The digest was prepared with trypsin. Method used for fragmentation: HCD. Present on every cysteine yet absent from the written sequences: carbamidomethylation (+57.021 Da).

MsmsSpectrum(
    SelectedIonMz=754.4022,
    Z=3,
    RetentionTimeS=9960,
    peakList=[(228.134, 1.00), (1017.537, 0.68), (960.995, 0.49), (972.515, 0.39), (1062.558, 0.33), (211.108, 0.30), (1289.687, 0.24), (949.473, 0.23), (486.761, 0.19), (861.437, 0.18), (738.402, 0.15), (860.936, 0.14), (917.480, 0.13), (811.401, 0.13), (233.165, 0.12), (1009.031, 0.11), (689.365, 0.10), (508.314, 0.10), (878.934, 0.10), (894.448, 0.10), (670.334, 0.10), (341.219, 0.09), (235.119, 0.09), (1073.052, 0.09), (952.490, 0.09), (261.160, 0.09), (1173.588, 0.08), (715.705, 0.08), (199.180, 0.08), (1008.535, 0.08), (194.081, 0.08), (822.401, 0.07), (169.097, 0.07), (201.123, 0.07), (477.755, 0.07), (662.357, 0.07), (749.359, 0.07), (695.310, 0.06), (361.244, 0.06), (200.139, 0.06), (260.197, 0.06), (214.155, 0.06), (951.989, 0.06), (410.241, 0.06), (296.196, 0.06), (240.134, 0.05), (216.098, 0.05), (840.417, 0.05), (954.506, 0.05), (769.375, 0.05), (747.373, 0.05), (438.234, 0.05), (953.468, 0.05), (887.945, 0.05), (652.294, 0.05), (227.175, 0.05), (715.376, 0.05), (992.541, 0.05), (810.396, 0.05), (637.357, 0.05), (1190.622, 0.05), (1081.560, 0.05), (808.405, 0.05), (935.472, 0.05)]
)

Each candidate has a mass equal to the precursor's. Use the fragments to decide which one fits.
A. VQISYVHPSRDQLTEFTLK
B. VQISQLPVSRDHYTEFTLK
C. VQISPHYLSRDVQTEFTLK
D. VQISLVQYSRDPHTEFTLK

VQISLVQYSRDPHTEFTLK, listed as D.

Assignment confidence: 0.98
Interpreted peaks:
ion	m/z
a2	200.139
IS internal	201.123
b2-NH3	211.108
b2	228.134
PH internal	235.119
y2	260.197
b3	341.219
y3	361.244
b4-H2O	410.241
y7++	438.234
y8-H2O++	477.755
y8++	486.761
y4	508.314
y5	637.357
y6	738.402
y12++	747.373
y13++	811.401
y14++	860.936
y14++ iso1	861.437
y15++	917.480
y16-H2O++	951.989
y16-NH3++	952.490
y8-H2O	954.506
y16++	960.995
y8	972.515
y17-H2O++	1008.535
y17-NH3++	1009.031
y17++	1017.537
y18-NH3++	1073.052
y18++	1081.560
b11	1289.687